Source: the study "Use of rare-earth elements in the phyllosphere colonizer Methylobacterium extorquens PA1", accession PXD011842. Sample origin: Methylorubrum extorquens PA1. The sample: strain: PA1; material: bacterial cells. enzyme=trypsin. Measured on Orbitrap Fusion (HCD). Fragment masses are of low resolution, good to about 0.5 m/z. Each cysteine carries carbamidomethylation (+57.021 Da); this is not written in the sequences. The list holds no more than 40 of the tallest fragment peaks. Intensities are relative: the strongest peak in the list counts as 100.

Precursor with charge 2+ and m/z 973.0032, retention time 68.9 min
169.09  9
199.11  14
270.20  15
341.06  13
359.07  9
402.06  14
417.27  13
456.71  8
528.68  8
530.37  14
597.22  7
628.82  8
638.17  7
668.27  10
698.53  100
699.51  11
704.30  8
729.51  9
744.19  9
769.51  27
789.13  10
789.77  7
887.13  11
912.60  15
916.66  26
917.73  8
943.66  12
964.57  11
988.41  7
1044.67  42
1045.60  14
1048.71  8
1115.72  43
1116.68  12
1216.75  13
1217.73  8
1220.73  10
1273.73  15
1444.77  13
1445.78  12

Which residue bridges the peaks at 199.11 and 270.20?
Spacing 71.09 -> alanine (A), residue mass 71.04.

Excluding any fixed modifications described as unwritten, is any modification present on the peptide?
No, none.

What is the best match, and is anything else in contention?
1. VVAACGNGTAGAFAPALLER [0.99]

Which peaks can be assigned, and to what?
199.11 -> b2 | 270.20 -> b3 | 417.27 -> y3 | 530.37 -> y4 | 698.53 -> y6 | 699.51 -> y6 iso1 | 729.51 -> b8 | 769.51 -> y7 | 916.66 -> y8 | 917.73 -> y8 iso1 | 1044.67 -> y10 | 1045.60 -> y10 iso1 | 1115.72 -> y11 | 1116.68 -> y11 iso1 | 1216.75 -> y12 | 1217.73 -> y12 iso1 | 1273.73 -> y13 | 1444.77 -> y15 | 1445.78 -> y15 iso1

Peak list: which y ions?
y3, y4, y6, y7, y8, y10, y11, y12, y13 and y15.

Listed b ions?
b2, b3 and b8.